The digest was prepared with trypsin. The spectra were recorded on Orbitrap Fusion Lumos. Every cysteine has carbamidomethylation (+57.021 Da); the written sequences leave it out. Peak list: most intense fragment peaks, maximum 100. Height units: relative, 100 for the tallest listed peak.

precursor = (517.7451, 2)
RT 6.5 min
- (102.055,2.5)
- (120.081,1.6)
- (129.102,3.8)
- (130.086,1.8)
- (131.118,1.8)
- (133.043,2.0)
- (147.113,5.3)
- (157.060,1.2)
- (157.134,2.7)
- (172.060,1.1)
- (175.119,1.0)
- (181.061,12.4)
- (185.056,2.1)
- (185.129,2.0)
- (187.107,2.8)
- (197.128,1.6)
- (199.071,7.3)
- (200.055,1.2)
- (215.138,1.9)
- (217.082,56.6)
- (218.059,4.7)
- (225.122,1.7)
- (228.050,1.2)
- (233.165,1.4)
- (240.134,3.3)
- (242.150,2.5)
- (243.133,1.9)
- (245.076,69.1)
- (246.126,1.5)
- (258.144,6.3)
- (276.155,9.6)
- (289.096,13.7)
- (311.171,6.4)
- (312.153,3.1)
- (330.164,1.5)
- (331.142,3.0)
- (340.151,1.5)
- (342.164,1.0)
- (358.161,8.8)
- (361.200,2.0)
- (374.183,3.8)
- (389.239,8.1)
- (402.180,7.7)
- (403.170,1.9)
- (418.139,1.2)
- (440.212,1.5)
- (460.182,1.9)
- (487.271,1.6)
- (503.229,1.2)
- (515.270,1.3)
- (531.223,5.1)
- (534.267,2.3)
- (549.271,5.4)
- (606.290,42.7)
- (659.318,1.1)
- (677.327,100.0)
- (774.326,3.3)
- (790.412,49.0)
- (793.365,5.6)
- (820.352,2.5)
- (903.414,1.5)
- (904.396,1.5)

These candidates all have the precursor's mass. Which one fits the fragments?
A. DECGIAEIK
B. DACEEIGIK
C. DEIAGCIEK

C
Compare the matched b and y ions: 4 for A, 1 for B and 9 for C.

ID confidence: 0.99
Fragment annotation: 677.327 (y6); 245.076 (b2); 217.082 (a2); 790.412 (y7); 606.290 (y5); 289.096 (int. AGC); 276.155 (y2); 358.161 (b3); 389.239 (y3); 402.180 (int. IAGC); 258.144 (y2-H2O); 549.271 (y4); 147.113 (y1); 218.059 (int. GC); 129.102 (y1-H2O); 331.142 (int. GCI); 157.134 (int. IA-CO); 242.150 (int. IAG); 102.055 (imm. E); 185.129 (int. IA); 133.043 (imm. C(cam)); 243.133 (int. EI); 460.182 (int. GCIE); 215.138 (int. EI-CO); 130.086 (y1-NH3); 225.122 (int. EI-H2O); 340.151 (b3-H2O); 330.164 (a3); 659.318 (y6-H2O)